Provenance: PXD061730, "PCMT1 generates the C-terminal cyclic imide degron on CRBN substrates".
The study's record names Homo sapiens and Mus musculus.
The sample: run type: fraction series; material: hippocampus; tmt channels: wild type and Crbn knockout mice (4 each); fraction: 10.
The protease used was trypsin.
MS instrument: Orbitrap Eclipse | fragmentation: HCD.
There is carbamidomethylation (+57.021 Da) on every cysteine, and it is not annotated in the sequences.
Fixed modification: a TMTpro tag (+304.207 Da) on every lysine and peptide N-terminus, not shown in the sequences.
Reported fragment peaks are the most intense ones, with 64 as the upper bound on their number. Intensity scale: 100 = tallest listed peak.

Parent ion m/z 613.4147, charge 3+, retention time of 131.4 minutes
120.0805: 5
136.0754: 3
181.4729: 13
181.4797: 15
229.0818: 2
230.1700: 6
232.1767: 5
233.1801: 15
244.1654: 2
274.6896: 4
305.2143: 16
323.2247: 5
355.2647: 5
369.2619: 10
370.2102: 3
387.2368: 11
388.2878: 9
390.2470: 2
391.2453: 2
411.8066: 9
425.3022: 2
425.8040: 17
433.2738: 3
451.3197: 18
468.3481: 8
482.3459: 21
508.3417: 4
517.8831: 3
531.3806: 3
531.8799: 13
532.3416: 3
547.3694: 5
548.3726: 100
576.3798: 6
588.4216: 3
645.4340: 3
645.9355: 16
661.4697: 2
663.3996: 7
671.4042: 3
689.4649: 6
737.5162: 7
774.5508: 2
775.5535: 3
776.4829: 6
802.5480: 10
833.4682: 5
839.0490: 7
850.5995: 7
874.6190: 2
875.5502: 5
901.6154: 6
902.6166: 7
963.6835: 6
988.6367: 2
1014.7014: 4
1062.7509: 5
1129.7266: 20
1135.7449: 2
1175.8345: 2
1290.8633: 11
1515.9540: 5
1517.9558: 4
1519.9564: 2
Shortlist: {"KLIVLDPK": 0.99}
Molecular formula: C68[13C]21H155N13[15N]6O20; Calculated monoisotopic mass: 1837.2222 Da; Error: +0.0 ppm; Intensity explained: 53%; Cleavages seen: 7 of 7; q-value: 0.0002; Precursor neutral mass: 1837.222 Da; Order not shown by the fragments: none
What each peak is: y2^2 274.6896 | cleaved tag 305.2143 | b1^2 369.2619 | b2^2 425.8040 | y1 451.3197 | b3^2 482.3459 | b4^2 531.8799 | y2 548.3726 | b5^2 588.4216 | b6^2 645.9355 | y3 663.3996 | b1 737.5162 | y4 776.4829 | b2 850.5995 | y5 875.5502 | b3 963.6835 | y6 988.6367 | b4 1062.7509 | b5 1175.8345 | b6 1290.8633